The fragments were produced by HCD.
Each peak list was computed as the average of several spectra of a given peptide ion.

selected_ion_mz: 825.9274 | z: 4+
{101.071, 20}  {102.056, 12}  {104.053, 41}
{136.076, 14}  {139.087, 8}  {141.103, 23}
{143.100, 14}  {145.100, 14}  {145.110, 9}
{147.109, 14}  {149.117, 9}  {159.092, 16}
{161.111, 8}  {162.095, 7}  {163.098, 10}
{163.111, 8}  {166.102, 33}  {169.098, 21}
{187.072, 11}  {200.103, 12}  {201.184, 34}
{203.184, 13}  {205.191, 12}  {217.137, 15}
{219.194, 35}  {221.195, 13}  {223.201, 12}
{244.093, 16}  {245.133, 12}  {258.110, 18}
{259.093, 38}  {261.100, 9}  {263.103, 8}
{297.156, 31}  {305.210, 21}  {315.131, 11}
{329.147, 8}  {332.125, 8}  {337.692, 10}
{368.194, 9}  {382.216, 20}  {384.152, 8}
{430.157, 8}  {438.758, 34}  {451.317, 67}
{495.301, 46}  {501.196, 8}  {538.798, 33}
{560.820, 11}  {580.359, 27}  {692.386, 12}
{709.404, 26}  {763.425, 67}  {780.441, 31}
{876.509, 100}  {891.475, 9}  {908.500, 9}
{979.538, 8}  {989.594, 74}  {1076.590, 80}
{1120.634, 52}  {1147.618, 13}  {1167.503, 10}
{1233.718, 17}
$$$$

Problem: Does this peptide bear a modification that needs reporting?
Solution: Yes, it bears an iTRAQ 8-plex tag on the N-terminus and an iTRAQ 8-plex tag on K27.

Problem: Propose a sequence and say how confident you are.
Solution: [iTRAQ8plex]-TQTGALIMIFDSADGAADAAPAQAEEK[iTRAQ8plex] 0.99

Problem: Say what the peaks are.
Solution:
| m/z | ion |
|---|---|
| 451.317 | y1 |
| 580.359 | y2 |
| 709.404 | y3 |
| 780.441 | y4 |
| 908.500 | y5 |
| 979.538 | y6 |
| 1076.590 | y7 |
| 538.798 | y7^2+ |
| 1147.618 | y8 |
| 692.386 | b4 |
| 763.425 | b5 |
| 876.509 | b6 |
| 989.594 | b7 |
| 1120.634 | b8 |
| 1233.718 | b9 |
| 891.475 | y5-NH3 |
| 141.103 | int AP-CO |
| 169.098 | int AP |
| 187.072 | int AD |
| 200.103 | int AQ |
| 217.137 | int IM-CO |
| 244.093 | int ADG |
| 245.133 | int IM |
| 258.110 | int AAD |
| 259.093 | int EE |
| 263.103 | int FD |
| 297.156 | int PAQ |
| 315.131 | int ADGA |
| 329.147 | int QAE |
| 368.194 | int APAQ |
| 101.071 | Q immonium |
| 102.056 | E immonium |
| 104.053 | M immonium |
| 305.210 | whole tag |

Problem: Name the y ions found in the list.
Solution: y1, y2, y3, y4, y5, y6, y7 and y8.

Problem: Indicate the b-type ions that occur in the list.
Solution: b4, b5, b6, b7, b8 and b9.

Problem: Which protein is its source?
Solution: Dihydrolipoyllysine-residue acetyltransferase component of pyruvate dehydrogenase complex (aceF, P06959), residues 65 to 91.

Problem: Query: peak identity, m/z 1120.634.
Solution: m/z 1120.634, ion b8, the first 8 residues (TQTGALIM), charge 1+.